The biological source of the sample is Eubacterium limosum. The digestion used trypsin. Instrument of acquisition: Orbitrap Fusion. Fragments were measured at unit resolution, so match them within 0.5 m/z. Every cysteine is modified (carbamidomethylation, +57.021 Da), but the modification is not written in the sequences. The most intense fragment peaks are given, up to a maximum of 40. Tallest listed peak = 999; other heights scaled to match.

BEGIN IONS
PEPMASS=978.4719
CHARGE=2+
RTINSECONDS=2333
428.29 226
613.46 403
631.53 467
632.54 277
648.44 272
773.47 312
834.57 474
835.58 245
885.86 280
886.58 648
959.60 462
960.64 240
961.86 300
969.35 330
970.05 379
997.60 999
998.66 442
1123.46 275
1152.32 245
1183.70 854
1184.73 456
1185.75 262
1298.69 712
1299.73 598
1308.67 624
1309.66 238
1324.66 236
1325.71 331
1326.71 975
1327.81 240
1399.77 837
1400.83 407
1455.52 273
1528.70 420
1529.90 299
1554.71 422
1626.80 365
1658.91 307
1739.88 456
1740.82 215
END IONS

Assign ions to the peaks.
y9+ (997.60); y10+ (1183.70); y12+ (1399.77); y11+ (1298.69); b11+ (1308.67); y11+ 13C (1299.73); y8+ (834.57); b8+ (959.60); y10+ 13C (1184.73); y9+ 13C (998.66); b13+ (1554.71); y13+ (1528.70); y12+ 13C (1400.83); precursor-H2O++ (969.35); b7+ (773.47); y13+ 13C (1529.90); y15++ (885.86); b12+ (1455.52); y6+ (648.44); y8+ 13C (835.58); b8+ 13C (960.64); b11+ 13C (1309.66); b4+ (428.29)

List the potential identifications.
#1 GQLEETDWYDAFVAIAK [99%]

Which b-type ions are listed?
b4, b7, b8, b11, b12 and b13.

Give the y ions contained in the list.
y6, y8, y9, y10, y11, y12, y13 and y15.